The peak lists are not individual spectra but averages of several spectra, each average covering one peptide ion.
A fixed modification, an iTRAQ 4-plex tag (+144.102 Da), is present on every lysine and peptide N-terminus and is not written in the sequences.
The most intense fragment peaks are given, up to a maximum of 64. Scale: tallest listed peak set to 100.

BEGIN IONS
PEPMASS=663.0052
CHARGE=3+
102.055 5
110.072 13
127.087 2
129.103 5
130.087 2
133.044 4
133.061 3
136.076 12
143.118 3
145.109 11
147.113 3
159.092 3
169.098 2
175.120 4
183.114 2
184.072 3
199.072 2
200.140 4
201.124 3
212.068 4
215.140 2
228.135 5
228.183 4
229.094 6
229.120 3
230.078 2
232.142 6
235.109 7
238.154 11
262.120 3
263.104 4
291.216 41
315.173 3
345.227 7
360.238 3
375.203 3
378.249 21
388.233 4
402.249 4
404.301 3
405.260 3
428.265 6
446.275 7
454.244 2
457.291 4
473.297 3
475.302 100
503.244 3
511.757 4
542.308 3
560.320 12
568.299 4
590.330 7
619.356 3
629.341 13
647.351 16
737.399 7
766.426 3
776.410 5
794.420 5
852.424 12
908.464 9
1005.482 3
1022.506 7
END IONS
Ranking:
1. SLTNSFNNLDFDPSK (confidence 0.99)
Elemental formula: C82[13C]6H135N21[15N]2O29
Explained intensity: 76%
Cleavages seen: 14 of 14
Species: Plasmodium falciparum
Residues whose order the peaks leave open: none
Labelled peaks:
mz,ion
291.216,y1
378.249,y2
475.302,y3
238.154,y3++
590.330,y4
737.399,y5
852.424,y6
232.142,b1
345.227,b2
446.275,b3
560.320,b4
647.351,b5
794.420,b6
908.464,b7
1022.506,b8
360.238,y2-H2O
457.291,y3-H2O
428.265,b3-H2O
542.308,b4-H2O
629.341,b5-H2O
776.410,b6-H2O
1005.482,b8-NH3
619.356,a5
766.426,a6
200.140,internal-NL-CO
201.124,internal-LD-CO
215.140,internal-LT
228.135,internal-NL
229.094,internal-NN
229.120,internal-LD
235.109,internal-SF
262.120,internal-FN
263.104,internal-DF
145.109,tag ion

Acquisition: The sample was prepared from Plasmodium falciparum. The peptide ions were fragmented by HCD.